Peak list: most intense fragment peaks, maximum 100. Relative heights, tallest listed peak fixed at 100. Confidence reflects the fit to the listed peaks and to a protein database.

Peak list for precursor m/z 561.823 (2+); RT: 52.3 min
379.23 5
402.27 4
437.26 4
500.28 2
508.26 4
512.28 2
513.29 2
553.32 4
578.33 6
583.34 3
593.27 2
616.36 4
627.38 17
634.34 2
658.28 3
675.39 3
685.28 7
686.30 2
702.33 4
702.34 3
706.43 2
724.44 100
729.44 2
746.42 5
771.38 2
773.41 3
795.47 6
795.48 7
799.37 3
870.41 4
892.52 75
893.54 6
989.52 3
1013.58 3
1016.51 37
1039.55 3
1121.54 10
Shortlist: {"MVPAPPQLAAK": "confident, 99%"}
PTMs: none
Calculated monoisotopic mass: 1121.6267 Da
Bond coverage: 5 of 10
Measured neutral mass: 1121.631 Da
Specificity: one end was not made by the enzyme
Residues whose order the peaks leave open: M1-V2, P6-Q7, L8-K11
Marked peaks:
402.27	y(4)
627.38	y(6)
724.44	y(7)
795.48	y(8)
892.52	y(9)
578.33	int PPQLAA

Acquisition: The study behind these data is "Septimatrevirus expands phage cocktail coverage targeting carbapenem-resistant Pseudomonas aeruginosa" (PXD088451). Peptides were generated by digestion with trypsin. Run on timsTOF HT.